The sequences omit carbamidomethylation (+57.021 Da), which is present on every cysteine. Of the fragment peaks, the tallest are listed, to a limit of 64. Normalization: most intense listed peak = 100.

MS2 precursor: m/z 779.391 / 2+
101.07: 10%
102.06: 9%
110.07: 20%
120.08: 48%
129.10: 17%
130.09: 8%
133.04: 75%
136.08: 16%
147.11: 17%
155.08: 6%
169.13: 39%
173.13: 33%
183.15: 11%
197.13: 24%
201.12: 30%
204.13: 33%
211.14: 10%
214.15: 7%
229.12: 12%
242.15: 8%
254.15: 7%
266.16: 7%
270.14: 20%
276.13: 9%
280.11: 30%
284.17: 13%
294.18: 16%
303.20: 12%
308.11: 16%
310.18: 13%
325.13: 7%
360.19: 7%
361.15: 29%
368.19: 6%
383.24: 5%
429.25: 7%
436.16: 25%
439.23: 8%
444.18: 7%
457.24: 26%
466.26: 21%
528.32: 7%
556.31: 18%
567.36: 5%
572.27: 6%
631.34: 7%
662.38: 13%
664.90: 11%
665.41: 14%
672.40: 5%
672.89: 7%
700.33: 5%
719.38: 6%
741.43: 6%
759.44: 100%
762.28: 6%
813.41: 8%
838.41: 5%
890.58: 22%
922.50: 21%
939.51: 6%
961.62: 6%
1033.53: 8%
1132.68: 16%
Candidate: SLCFQYPPVYVGK
Estimated confidence: 99%
Other contenders: nothing close
Modifications: only the fixed ones; Calculated mass: 1556.7697 Da; Bonds covered: 9 of 12; Source protein: Bifunctional 3'-5' exonuclease/ATP-dependent helicase WRN (WRN, Q14191); Protein's organism: Homo sapiens; Neutral mass: 1556.767 Da; Order not fixed by the main ion series: S1-L2, F4-Q5, P8-V9
Ion assignments: 101.07 immonium Q, 120.08 immonium F, 129.10 y1-18, 130.09 y1-17, 133.04 immonium C(cam), 136.08 immonium Y, 147.11 y1, 173.13 a2, 201.12 b2, 204.13 y2, 294.18 int(PPV), 303.20 y3, 360.19 int(PVY), 361.15 b3, 436.16 int(CFQ), 457.24 int(YPPV), 466.26 y4, 556.31 int(PPVYV), 662.38 y6, 759.44 y7, 922.50 y8, 1033.53 y9-17

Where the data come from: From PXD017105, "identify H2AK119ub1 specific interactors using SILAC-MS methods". Derived from Homo sapiens. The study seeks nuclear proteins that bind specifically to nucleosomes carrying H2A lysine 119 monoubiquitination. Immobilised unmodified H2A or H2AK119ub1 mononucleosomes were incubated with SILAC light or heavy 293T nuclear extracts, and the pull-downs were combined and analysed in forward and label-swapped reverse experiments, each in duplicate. The sample: strain: HEK293T; material: nuclear extract pull-down; extract: mononucleosome pull-down, in-gel digest; bait: H2AK119ub1 mononucleosome and unmodified H2A mononucleosome mixed. The proteins were cleaved with trypsin. The instrument in this experiment was Q Exactive; ions were fragmented by HCD.